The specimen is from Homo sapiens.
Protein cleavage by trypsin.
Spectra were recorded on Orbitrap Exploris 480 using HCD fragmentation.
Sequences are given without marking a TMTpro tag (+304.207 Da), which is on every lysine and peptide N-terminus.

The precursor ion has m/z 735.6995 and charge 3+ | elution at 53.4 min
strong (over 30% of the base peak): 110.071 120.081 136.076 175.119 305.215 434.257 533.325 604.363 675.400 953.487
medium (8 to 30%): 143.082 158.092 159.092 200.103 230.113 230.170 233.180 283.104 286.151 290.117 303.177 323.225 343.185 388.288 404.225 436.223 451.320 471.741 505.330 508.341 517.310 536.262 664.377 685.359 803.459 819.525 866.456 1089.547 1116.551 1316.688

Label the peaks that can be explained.
175.119 is y_1, 303.177 is y_2, 404.225 is y_3, 517.310 is y_4, 664.377 is y_5, 866.456 is y_7, 953.487 is y_8, 1116.551 is y_9, 434.257 is b_1, 533.325 is b_2, 604.363 is b_3, 675.400 is b_4, 803.459 is b_5, 1089.547 is b_8, 158.092 is y_1-NH3, 286.151 is y_2-NH3, 505.330 is a_2, 143.082 is int. AA, 200.103 is int. AQ, 230.113 is int. TQ, 290.117 is int. SMA, 120.081 is immonium F, 136.076 is immonium Y, 305.215 is cleaved tag

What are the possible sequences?
EVAAQGNDYSMAFLTQR - very strong

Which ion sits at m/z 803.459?
The ion at m/z 803.459 is b_5, corresponding to the first 5 residues (EVAAQ), charge 1+.

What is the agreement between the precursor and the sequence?
Theoretical m/z = 735.7025, thus error = -4.1 ppm.

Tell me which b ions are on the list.
b1, b2, b3, b4, b5 and b8.